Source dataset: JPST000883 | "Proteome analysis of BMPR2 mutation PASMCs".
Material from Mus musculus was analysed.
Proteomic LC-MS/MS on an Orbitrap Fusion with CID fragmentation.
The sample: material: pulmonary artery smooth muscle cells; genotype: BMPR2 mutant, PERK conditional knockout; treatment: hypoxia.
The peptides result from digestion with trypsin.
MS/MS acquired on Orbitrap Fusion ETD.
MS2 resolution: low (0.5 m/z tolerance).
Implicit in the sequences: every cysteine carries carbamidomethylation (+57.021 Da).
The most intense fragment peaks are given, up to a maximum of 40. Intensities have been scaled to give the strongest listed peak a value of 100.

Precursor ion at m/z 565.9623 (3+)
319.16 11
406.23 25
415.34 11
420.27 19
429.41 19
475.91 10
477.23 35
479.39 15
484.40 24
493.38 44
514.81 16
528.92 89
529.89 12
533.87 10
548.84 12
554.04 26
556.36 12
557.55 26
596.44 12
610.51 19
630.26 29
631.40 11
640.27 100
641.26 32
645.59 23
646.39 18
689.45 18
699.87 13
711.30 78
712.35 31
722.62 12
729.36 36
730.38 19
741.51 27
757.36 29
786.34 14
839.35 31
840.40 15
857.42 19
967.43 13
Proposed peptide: KMVGDVVGAQAYASTAK 0.99
Theoretical neutral mass: 1694.8662 Da
Precursor mass error: -0.6 ppm
Matched intensity: 73%
Backbone bonds with an ion: 9 of 16
Protein: Interferon-induced transmembrane protein 2 (Ifitm2, Q99J93)
Organism: Mus musculus
Residues whose order the peaks leave open: K1-V6, T15-K17
Interpreted peaks: 319.16 [y3] | 406.23 [y4] | 420.27 [y8(2+) or b9-H2O(2+)] | 429.41 [b9(2+)] | 477.23 [y5] | 484.40 [y10(2+) or b10-H2O(2+)] | 493.38 [b10(2+)] | 528.92 [b11(2+)] | 533.87 [y11(2+)] | 610.51 [b12(2+)] | 630.26 [b6] | 631.40 [b6 iso1] | 640.27 [y6] | 641.26 [y6 iso1] | 689.45 [b14(2+)] | 711.30 [y7] | 712.35 [y7 iso1] | 729.36 [b7] | 730.38 [b7 iso1] | 786.34 [b8] | 839.35 [y8] | 840.40 [y8 iso1] | 857.42 [b9] | 967.43 [y10]